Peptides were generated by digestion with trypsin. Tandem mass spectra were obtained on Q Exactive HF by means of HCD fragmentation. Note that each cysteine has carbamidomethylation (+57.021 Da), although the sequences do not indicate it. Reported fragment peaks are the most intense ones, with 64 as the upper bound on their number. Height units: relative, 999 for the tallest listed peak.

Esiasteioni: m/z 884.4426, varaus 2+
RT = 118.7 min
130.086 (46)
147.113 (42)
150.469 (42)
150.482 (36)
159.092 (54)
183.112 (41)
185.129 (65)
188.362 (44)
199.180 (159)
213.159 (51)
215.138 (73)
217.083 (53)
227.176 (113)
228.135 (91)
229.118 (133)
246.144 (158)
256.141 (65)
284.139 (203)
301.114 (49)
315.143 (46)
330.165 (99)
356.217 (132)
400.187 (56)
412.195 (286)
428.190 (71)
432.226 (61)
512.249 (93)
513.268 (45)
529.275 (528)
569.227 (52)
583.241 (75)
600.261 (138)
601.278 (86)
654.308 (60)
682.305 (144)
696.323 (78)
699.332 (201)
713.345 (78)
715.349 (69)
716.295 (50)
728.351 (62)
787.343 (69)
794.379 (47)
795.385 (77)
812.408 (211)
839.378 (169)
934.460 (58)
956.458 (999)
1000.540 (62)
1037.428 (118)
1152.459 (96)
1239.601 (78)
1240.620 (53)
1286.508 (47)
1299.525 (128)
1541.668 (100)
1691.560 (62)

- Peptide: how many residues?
  Peptide length = 16 residues.

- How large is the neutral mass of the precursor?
  Taking the proton mass 1.00728 off the m/z and then multiplying by 2 gives 1766.871 Da.

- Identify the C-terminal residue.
  That is valine (V).

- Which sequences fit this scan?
  IVNGEDAIPGSWPWQV [99%]

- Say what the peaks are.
  159.092: imm W
185.129: int. AI
213.159: b2
228.135: y2-H2O
229.118: y2-NH3
246.144: y2
284.139: int. WP
301.114: int. NGE
315.143: int. WQ
412.195: int. PWQ
428.190: int. PGSW
432.226: y3
512.249: y4-NH3
513.268: b5
529.275: y4
682.305: b7-NH3
699.332: b7
715.349: y5
795.385: b8-NH3
812.408: b8
956.458: y8
1239.601: b12